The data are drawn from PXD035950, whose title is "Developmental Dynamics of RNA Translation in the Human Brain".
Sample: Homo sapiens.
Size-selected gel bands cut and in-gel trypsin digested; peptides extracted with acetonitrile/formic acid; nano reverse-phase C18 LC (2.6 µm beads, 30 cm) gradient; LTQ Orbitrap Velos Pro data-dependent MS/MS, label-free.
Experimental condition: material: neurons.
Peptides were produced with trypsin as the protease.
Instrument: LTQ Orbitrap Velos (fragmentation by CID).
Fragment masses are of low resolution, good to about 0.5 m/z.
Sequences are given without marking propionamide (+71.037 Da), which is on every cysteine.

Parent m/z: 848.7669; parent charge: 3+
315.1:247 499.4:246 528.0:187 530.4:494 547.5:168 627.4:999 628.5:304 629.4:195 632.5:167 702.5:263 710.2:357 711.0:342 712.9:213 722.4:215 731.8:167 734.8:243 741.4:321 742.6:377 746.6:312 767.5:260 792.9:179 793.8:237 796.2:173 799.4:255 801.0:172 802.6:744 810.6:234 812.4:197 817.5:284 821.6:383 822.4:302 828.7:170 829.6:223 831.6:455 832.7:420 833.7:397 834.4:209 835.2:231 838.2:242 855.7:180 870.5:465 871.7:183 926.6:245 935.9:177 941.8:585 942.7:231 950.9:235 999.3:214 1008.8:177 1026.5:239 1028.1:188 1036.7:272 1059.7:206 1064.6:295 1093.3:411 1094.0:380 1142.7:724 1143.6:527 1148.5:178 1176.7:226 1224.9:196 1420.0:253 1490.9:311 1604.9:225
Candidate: YSPLSGEVTEINEALAENPGLVNK - 0.90
Modifications: none; Chemical formula: C111H178N28O40; Monoisotopic mass: 2543.2755 Da; Mass error: +1.3 ppm; Explained intensity: 34%; Cleavages seen: 10 of 23; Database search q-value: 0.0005; From protein: Glycine cleavage system H protein, mitochondrial (GCSH, P23434); Position in protein: 113-136; Taxon: Homo sapiens; Measured neutral mass: 2543.279 Da
Peak identities: 528.0: y10++, 530.4: y5, 627.4: y6, 628.5: y6 iso1, 710.2: b13++, 741.4: y7, 802.6: b15++, 838.2: b16++, 870.5: y8, 871.7: y8 iso1, 999.3: y19++ or b19-H2O++, 1036.7: b20++ or y10-H2O, 1093.3: b21++, 1142.7: b22++, 1176.7: b11, 1490.9: b14